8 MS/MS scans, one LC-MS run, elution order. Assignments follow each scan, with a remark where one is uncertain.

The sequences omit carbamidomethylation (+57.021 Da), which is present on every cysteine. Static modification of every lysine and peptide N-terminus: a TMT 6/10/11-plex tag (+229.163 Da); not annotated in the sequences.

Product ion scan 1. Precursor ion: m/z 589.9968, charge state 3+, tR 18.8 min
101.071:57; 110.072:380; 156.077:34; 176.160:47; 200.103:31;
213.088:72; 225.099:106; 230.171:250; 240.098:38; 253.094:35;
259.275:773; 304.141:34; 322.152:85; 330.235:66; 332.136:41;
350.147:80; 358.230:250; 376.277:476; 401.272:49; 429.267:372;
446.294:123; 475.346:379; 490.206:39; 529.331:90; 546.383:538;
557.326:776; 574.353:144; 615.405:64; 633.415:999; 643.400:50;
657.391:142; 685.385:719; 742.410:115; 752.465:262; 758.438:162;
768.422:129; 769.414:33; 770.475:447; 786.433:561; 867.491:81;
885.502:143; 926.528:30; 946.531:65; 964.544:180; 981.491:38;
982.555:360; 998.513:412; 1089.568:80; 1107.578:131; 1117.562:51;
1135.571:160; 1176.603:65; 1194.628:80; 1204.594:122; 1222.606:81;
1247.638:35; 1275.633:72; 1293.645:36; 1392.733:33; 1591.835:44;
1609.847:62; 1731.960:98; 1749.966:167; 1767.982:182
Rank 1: QAQQTPDHSAVK
Posterior probability: 0.99
Cleavages seen: 11 of 11 | From protein: Surfactin synthase subunit 2 (srfAB, Q04747) | Measured neutral mass: 1766.969 Da | Order not shown by the fragments: none
Labelled peaks: y(1) at 376.28, y(2) at 475.35, y(3) at 546.38, y(4) at 633.42, y(5) at 770.48, y(6) at 885.50, y(7) at 982.56, b(1) at 358.23, b(2) at 429.27, b(3) at 557.33, b(4) at 685.39, b(5) at 786.43, b(7) at 998.51, b(8) at 1135.57, b(9) at 1222.61, b(10) at 1293.65, y(4)-H2O at 615.41, y(5)-H2O at 752.47, y(6)-H2O at 867.49, y(7)-H2O at 964.54, y(9)-NH3 at 1194.63, b(5)-H2O at 768.42, b(5)-NH3 at 769.41, b(7)-NH3 at 981.49, b(8)-H2O at 1117.56, b(9)-H2O at 1204.59, b(10)-H2O at 1275.63, a(1) at 330.24, a(2) at 401.27, a(3) at 529.33, a(4) at 657.39, a(5) at 758.44, a(8) at 1107.58, precursor at 1767.98, int. AQ at 200.10, int. PD at 213.09, int. HS at 225.10, int. DH at 253.09, int. PDH at 350.15, immonium Q at 101.07, immonium H at 110.07, cleaved tag at 230.17

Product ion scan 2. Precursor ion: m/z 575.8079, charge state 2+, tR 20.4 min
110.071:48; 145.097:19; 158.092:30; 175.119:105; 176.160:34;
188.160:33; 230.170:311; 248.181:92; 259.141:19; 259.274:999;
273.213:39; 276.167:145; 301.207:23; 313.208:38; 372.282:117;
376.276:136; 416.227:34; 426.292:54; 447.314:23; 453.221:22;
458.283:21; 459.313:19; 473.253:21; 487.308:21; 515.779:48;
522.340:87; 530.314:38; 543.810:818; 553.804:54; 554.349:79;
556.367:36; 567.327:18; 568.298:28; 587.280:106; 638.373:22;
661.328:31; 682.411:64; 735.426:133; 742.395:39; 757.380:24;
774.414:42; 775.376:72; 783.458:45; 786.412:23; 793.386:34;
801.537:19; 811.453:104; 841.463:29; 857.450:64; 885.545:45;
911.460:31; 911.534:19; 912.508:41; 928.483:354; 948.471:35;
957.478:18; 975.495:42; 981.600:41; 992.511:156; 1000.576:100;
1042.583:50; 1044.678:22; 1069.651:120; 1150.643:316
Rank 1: M(ox)IQQETR
Posterior probability: 0.90
Cleavages seen: 4 of 6 | From protein: Large ribosomal subunit protein uL14 (rplN, P12875) | Measured neutral mass: 1149.601 Da | Order not shown by the fragments: Q3-E5
Labelled peaks: y(1) at 175.12, y(2) at 276.17, y(5) at 661.33, y(6) at 774.41, y(1)-NH3 at 158.09, y(2)-NH3 at 259.14, y(6)-NH3 at 757.38, b(2)-CH4SO at 426.29, b(3)-CH4SO at 554.35, b(4)-CH4SO at 682.41, b(5)-CH4SO at 811.45, b(5)-H2O at 857.45, precursor-CH4SO(2+) at 543.81, cleaved tag at 230.17

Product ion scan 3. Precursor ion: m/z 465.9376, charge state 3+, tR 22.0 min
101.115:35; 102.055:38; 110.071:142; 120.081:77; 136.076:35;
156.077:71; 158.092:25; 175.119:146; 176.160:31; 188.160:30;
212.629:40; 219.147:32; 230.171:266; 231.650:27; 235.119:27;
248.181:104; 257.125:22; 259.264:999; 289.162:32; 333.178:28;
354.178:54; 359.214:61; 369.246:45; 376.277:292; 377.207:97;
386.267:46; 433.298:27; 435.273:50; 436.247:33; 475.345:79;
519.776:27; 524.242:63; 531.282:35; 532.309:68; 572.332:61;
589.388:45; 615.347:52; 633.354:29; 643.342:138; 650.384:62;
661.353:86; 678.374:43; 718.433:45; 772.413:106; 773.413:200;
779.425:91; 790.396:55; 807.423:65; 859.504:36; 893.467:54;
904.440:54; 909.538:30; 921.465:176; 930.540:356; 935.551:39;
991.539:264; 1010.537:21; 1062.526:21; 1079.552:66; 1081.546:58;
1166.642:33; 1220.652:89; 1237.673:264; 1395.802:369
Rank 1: RYEENVK
Posterior probability: 0.99
Cleavages seen: 5 of 6 | From protein: Cytidylate kinase (cmk, P38493) | Measured neutral mass: 1394.791 Da | Order not shown by the fragments: Y2-E3
Labelled peaks: y(1) at 376.28, y(2) at 475.35, y(3) at 589.39, y(4) at 718.43, y(6) at 1010.54, b(3) at 678.37, b(4) at 807.42, b(5) at 921.47, b(2)-NH3 at 532.31, b(3)-NH3 at 661.35, b(4)-NH3 at 790.40, b(5)-NH3 at 904.44, a(3) at 650.38, a(4) at 779.43, a(5) at 893.47, precursor at 1395.80, immonium E at 102.06, immonium Y at 136.08, cleaved tag at 230.17

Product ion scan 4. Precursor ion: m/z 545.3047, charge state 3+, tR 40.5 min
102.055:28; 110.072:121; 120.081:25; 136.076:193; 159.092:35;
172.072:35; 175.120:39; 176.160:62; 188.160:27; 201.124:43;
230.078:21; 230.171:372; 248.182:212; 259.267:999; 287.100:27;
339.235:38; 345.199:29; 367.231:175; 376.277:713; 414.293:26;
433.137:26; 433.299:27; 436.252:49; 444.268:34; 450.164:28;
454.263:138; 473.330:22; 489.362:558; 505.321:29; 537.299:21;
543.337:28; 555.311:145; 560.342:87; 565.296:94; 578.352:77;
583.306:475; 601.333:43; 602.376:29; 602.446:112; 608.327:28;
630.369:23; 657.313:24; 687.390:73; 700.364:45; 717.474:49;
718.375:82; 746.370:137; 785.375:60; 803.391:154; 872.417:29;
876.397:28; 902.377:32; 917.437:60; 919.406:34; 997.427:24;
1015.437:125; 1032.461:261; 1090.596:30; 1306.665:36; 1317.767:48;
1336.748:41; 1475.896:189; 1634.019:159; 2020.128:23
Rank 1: HSEYGNDLLK
Posterior probability: 0.99
Cleavages seen: 9 of 9 | From protein: GMP synthase [glutamine-hydrolyzing] (guaA, P29727) | Measured neutral mass: 1632.892 Da | Order not shown by the fragments: none
Labelled peaks: y(1) at 376.28, y(2) at 489.36, y(3) at 602.45, y(4) at 717.47, b(1) at 367.23, b(2) at 454.26, b(3) at 583.31, b(4) at 746.37, b(5) at 803.39, b(6) at 917.44, b(7) at 1032.46, b(2)-H2O at 436.25, b(3)-H2O at 565.30, b(5)-H2O at 785.38, b(7)-NH3 at 1015.44, a(1) at 339.24, a(3) at 555.31, a(4) at 718.38, int. GN at 172.07, int. ND at 230.08, int. GND at 287.10, int. YGND at 450.16, immonium E at 102.06, immonium H at 110.07, immonium Y at 136.08, cleaved tag at 230.17

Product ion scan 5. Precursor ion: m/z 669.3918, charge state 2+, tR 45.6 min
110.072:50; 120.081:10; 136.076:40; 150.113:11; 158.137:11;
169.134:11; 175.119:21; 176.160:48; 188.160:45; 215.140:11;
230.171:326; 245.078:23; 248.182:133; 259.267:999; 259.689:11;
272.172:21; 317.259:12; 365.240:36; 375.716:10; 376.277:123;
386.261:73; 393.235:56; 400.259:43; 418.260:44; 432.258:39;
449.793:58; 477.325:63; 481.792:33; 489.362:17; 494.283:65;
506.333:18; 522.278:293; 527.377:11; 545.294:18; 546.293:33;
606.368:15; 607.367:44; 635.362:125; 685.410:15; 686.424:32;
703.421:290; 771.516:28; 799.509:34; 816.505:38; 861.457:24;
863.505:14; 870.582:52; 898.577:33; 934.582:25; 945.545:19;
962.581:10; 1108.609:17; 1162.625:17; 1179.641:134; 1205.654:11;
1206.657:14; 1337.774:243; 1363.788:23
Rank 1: YEIPETK
Posterior probability: 0.99
Cleavages seen: 6 of 6 | From protein: ABC transporter ATP-binding protein YtrB (ytrB, O34641) | Measured neutral mass: 1336.769 Da | Order not shown by the fragments: none
Labelled peaks: y(1) at 376.28, y(2) at 477.33, y(3) at 606.37, y(4) at 703.42, y(5) at 816.51, y(6) at 945.55, b(1) at 393.24, b(2) at 522.28, b(3) at 635.36, b(5) at 861.46, y(4)-H2O at 685.41, a(1) at 365.24, a(2) at 494.28, a(3) at 607.37, precursor at 1337.77, immonium Y at 136.08, cleaved tag at 230.17

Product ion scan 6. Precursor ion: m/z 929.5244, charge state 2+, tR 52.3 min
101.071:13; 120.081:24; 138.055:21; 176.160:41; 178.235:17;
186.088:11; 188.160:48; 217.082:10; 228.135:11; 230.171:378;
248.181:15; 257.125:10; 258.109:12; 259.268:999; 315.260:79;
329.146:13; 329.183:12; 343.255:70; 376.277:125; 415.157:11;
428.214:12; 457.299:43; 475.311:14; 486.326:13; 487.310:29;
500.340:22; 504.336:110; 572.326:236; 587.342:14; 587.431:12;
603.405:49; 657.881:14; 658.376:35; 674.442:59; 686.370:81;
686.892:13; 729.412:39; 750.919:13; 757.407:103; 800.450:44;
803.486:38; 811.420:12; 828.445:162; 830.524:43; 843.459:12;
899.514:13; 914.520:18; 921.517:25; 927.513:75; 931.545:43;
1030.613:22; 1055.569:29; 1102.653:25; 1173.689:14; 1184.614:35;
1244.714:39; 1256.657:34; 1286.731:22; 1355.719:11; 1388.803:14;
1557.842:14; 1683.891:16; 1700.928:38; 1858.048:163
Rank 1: LNDNAAVQEAVQK
Posterior probability: 0.99
Cleavages seen: 12 of 12 | From protein: Foldase protein PrsA (prsA, P24327) | Measured neutral mass: 1857.034 Da | Order not shown by the fragments: none
Labelled peaks: y(1) at 376.28, y(2) at 504.34, y(3) at 603.41, y(4) at 674.44, y(5) at 803.49, y(6) at 931.55, y(7) at 1030.61, y(10) at 1286.73, b(1) at 343.26, b(2) at 457.30, b(3) at 572.33, b(4) at 686.37, b(5) at 757.41, b(6) at 828.45, b(7) at 927.51, b(8) at 1055.57, b(9) at 1184.61, y(2)-H2O at 486.33, y(2)-NH3 at 487.31, y(6)-NH3 at 914.52, b(6)-NH3 at 811.42, a(1) at 315.26, a(4) at 658.38, a(5) at 729.41, a(6) at 800.45, a(7) at 899.51, precursor at 1858.05, int. NAA at 257.13, int. QEA at 329.15, int. NDNA at 415.16, int. AVQE at 428.21, immonium Q at 101.07, cleaved tag at 230.17

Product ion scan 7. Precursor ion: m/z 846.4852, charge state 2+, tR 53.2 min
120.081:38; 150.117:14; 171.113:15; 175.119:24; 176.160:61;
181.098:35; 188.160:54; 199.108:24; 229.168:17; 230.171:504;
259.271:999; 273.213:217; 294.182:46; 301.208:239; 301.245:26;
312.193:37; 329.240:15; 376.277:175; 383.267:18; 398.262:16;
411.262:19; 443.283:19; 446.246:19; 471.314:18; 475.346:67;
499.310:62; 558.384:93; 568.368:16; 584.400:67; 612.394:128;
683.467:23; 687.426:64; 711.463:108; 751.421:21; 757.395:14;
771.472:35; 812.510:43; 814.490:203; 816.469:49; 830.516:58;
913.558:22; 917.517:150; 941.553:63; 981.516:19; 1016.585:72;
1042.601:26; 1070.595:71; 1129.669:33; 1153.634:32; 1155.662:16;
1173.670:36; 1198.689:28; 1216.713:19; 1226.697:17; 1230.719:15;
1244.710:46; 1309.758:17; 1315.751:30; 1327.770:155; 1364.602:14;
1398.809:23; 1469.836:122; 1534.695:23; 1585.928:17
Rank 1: APTLVTEEM(ox)VK
Posterior probability: 0.99
Cleavages seen: 10 of 10 | From protein: Alanine dehydrogenase (ald, Q08352) | Measured neutral mass: 1690.956 Da | Order not shown by the fragments: none
Labelled peaks: y(1) at 376.28, y(2) at 475.35, y(4) at 751.42, y(6) at 981.52, b(1) at 301.21, b(2) at 398.26, b(3) at 499.31, b(4) at 612.39, b(5) at 711.46, b(6) at 812.51, b(7) at 941.55, b(8) at 1070.60, y(3)-CH4SO at 558.38, y(4)-CH4SO at 687.43, y(5)-CH4SO at 816.47, y(6)-CH4SO at 917.52, y(7)-CH4SO at 1016.59, y(8)-CH4SO at 1129.67, y(9)-CH4SO at 1230.72, y(10)-CH4SO at 1327.77, b(9)-CH4SO at 1153.63, a(1) at 273.21, a(3) at 471.31, a(4) at 584.40, a(5) at 683.47, a(7) at 913.56, a(8) at 1042.60, precursor-CH4SO(2+) at 814.49, int. PTL-H2O at 294.18, int. PTL at 312.19, int. PTLV at 411.26, cleaved tag at 230.17

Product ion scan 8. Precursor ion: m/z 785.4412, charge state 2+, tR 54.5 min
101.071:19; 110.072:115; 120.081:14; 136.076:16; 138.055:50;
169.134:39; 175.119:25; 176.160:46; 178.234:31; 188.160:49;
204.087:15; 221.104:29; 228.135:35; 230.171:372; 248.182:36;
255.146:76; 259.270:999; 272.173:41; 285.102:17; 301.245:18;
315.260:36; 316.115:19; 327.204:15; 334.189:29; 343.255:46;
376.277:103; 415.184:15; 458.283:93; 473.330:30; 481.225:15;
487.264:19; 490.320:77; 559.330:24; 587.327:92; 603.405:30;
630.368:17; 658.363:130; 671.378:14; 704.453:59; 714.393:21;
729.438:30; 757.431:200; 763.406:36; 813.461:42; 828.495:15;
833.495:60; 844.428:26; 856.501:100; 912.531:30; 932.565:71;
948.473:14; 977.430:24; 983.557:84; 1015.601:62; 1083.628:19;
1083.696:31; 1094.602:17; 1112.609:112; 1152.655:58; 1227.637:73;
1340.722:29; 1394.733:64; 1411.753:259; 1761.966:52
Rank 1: LDEAVVQVSQPR
Posterior probability: 0.70
Other contenders: IDEAVVQVSQPR (0.25)
I/L variants: identical fragment masses.
Measured neutral mass: 1568.868 Da
Labelled peaks for the first candidate: y(1) at 175.12, y(2) at 272.17, y(4) at 487.26, y(6) at 714.39, y(7) at 813.46, y(8) at 912.53, y(10) at 1112.61, y(11) at 1227.64, b(1) at 343.26, b(2) at 458.28, b(3) at 587.33, b(4) at 658.36, b(5) at 757.43, b(6) at 856.50, b(8) at 1083.63, y(2)-NH3 at 255.15, y(10)-H2O at 1094.60, b(9)-H2O at 1152.66, a(1) at 315.26, a(3) at 559.33, a(4) at 630.37, a(5) at 729.44, int. DEA at 316.12, int. VVQ at 327.20, int. DEAV at 415.18, immonium Q at 101.07, cleaved tag at 230.17

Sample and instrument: The sample derives from Bacillus subtilis PY79. Recorded for this sample: strain: PY79; material: mature spores; extract: high pH reversed-phase peptide fraction; fraction: 3. Proteins were proteolysed with trypsin. Instrument | Orbitrap Fusion.